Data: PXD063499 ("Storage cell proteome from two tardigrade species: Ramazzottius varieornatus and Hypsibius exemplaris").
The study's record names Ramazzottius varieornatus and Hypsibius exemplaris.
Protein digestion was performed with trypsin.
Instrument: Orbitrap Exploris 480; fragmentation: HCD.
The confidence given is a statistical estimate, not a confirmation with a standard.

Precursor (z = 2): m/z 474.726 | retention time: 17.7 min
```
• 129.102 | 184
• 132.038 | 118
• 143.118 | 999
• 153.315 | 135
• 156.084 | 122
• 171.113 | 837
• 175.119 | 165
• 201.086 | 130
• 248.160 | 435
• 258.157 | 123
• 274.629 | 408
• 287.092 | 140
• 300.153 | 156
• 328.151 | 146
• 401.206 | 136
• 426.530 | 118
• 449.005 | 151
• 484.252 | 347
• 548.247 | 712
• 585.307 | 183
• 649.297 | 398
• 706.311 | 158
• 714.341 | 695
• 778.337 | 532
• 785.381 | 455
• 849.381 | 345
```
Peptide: VAETPEM[Oxidation]R
P(correct): 95%
Other candidates: n/a
Modifications: oxidation on M7
Intensity explained: 79%
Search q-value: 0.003
Termini: one end was not made by the enzyme
Interpreted peaks:
143.118 → a2+
171.113 → b2+
175.119 → y1+
201.086 → int. AE
258.157 → y2-CH4SO+
274.629 → y4++
300.153 → b3+
328.151 → int. ETP
401.206 → b4+
484.252 → y4-CH4SO+
548.247 → y4+
649.297 → y5+
714.341 → y6-CH4SO+
778.337 → y6+
785.381 → y7-CH4SO+
849.381 → y7+